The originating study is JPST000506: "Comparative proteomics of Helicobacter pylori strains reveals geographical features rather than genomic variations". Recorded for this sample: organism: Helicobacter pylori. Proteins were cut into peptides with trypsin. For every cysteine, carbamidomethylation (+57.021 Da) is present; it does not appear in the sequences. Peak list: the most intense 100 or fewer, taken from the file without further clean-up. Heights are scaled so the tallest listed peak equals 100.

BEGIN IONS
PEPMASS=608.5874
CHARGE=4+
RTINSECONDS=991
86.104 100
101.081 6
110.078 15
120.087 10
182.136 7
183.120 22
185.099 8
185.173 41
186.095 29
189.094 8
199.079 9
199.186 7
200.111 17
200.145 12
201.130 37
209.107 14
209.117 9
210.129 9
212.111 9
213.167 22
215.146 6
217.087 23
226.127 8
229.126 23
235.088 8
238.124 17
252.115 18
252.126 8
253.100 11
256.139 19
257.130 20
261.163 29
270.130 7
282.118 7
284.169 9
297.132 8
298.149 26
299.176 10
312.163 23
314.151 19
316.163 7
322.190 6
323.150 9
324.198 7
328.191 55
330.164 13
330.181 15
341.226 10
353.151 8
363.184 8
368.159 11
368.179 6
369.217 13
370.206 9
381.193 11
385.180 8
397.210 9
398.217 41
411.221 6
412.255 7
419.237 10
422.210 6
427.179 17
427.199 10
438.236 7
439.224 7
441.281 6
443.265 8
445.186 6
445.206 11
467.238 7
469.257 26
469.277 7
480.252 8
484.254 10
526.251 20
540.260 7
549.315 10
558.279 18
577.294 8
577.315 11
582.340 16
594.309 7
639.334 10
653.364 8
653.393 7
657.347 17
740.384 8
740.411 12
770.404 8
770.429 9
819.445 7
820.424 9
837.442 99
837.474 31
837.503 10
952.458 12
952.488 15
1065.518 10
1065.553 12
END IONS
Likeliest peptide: IVDLSEIIANAQVIDPSALAHNK
Estimated confidence: secure, 99%
PTMs: none | Error: +3.6 ppm | Bonds covered: 13 of 22 | Source protein: Transcription elongation factor GreA (greA, A0AAE7DTQ2) | Location: 62-84
Fragment ions:
322.190  int. LAH
323.150  int. AHN
328.191  b3
369.217  int. PSAL
381.193  y3-NH3
398.217  y3
412.255  int. IIAN
419.237  y8²⁺
441.281  b4
469.257  y4
577.315  int. PSALAH
582.340  y5
639.334  b6-H2O
653.364  y6
657.347  b6
740.384  y21³⁺
740.411  y7
770.429  b7
819.445  y8-H2O
820.424  y8-NH3
837.474  y8
952.488  y9
1065.553  y10